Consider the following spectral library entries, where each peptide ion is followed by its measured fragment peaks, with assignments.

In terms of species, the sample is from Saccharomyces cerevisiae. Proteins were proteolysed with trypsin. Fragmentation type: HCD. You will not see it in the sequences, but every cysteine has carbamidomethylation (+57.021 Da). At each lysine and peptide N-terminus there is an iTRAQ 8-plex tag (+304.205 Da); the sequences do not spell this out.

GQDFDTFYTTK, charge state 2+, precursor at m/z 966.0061
152.0302	4	?
152.9287	4	?
157.6093	3	?
161.9928	5	?
162.0354	4	?
162.0415	5	?
162.1294	4	?
172.8587	5	?
172.8867	3	?
172.9315	4	?
172.9367	5	?
173.0599	5	?
173.1081	4	?
173.1824	3	?
173.4701	100	?
175.2424	4	?
180.7927	4	?
185.1615	7	?
192.6943	4	?
196.0360	4	?
202.8159	4	?
206.0500	4	?
209.3344	4	?
213.6069	5	?
230.1700	19	?
231.4449	5	?
233.1804	8	?
270.2758	5	?
305.2141	10	intact tag
322.6369	5	?
324.3324	5	?
362.2358	8	b1
388.7899	5	?
389.4594	4	?
398.8727	5	?
414.8287	5	?
428.6235	5	?
451.3199	14	y1
533.4269	4	?
552.3672	10	y2
605.3209	29	b3
653.4152	13	y3
752.3898	6	b4
768.6252	5	?
816.4789	6	y4
857.0521	6	?
864.8493	5	?
867.4165	23	b5
888.2988	5	?
940.4704	5	a6
949.4626	5	?
968.4641	11	b6
1105.5479	6	?
1115.5354	9	b7
1278.5908	6	b8
1361.6259	7	b9-H2O
Probability correct: 99%